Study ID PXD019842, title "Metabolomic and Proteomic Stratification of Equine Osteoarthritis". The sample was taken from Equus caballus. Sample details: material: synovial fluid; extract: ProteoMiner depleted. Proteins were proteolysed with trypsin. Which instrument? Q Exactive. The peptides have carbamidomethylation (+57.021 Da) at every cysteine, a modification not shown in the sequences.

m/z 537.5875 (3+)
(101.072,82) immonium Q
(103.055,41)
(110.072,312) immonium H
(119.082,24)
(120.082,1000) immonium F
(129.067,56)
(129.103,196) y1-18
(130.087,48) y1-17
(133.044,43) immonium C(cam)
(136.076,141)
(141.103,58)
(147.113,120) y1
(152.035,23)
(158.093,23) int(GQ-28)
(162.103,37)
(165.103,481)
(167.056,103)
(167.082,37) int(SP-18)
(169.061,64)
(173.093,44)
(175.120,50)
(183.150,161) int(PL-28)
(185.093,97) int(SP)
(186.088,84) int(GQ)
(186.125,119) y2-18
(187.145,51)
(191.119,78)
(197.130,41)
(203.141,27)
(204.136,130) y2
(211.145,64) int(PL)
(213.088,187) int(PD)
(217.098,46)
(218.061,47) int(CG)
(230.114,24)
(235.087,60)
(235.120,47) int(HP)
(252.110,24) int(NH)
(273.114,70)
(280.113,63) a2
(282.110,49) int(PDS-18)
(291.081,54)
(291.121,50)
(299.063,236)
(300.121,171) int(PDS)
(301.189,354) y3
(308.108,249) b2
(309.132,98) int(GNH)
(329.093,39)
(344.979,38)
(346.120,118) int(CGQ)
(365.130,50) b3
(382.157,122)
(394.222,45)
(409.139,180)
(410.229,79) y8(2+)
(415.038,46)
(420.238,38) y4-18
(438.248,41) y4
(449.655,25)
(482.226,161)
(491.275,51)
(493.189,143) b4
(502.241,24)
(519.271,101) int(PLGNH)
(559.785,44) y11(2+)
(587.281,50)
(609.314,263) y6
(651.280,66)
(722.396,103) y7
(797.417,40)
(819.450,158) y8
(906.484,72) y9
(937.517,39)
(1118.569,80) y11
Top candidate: FCGQPDSPLGNHPGK, almost certain, 99%
Molecular formula: C69H103N21O22S | Explained intensity: 65% | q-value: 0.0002 | Organism: Equus caballus | Precursor neutral mass: 1609.741 Da